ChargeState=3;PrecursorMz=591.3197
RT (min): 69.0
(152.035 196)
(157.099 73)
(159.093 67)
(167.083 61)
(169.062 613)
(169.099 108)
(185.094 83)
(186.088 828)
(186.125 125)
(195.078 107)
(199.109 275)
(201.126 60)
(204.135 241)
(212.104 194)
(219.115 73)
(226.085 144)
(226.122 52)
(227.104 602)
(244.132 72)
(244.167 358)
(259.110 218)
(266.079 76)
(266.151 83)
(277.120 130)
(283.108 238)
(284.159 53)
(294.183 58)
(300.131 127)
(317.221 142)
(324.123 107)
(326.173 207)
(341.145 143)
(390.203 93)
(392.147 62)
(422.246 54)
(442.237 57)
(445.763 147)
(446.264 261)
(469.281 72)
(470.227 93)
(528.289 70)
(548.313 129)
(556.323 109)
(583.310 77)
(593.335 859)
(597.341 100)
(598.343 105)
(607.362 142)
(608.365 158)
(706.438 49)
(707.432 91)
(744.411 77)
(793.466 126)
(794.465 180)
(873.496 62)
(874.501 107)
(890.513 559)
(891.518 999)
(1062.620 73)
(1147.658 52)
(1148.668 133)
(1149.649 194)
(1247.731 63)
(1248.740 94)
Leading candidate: GQNPEVSGIPSVK(+57.02)QFK [65%] / GQNPEVSGIPSVKQFK(+57.02) [25%]
Too few site-determining ions to place the modification firmly.
Precursor neutral mass: 1770.937 Da
Assignments, taking the likeliest candidate:
(152.035 196) = ?
(157.099 73) = ?
(159.093 67) = ?
(167.083 61) = ?
(169.062 613) = b2-NH3
(169.099 108) = ?
(185.094 83) = ?
(186.088 828) = b2
(186.125 125) = ?
(195.078 107) = ?
(199.109 275) = ?
(201.126 60) = ?
(204.135 241) = ?
(212.104 194) = ?
(219.115 73) = ?
(226.085 144) = ?
(226.122 52) = int. VSG-H2O
(227.104 602) = ?
(244.132 72) = int. VSG
(244.167 358) = ?
(259.110 218) = ?
(266.079 76) = ?
(266.151 83) = ?
(277.120 130) = ?
(283.108 238) = b3-NH3
(284.159 53) = ?
(294.183 58) = y2
(300.131 127) = b3
(317.221 142) = ?
(324.123 107) = ?
(326.173 207) = int. PEV
(341.145 143) = ?
(390.203 93) = ?
(392.147 62) = ?
(422.246 54) = y3
(442.237 57) = ?
(445.763 147) = y7^2
(446.264 261) = ?
(469.281 72) = int. PSVK(+57.02)
(470.227 93) = int. PEVSG
(528.289 70) = ?
(548.313 129) = ?
(556.323 109) = ?
(583.310 77) = int. PEVSGI
(593.335 859) = ?
(597.341 100) = int. PSVK(+57.02)Q
(598.343 105) = ?
(607.362 142) = y4
(608.365 158) = ?
(706.438 49) = y5
(707.432 91) = ?
(744.411 77) = int. PSVK(+57.02)QF
(793.466 126) = y6
(794.465 180) = ?
(873.496 62) = y7-NH3
(874.501 107) = ?
(890.513 559) = y7
(891.518 999) = ?
(1062.620 73) = ?
(1147.658 52) = y10
(1148.668 133) = ?
(1149.649 194) = ?
(1247.731 63) = ?
(1248.740 94) = ?

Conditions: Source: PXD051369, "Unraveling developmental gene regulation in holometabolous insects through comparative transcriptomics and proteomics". Source species: Bombyx mori. Recorded for this sample: material: whole animal; time: egg, freshly laid (white); stage: egg. Peptides were produced with trypsin as the protease. Note that the data were acquired on Orbitrap Exploris 480 with HCD fragmentation.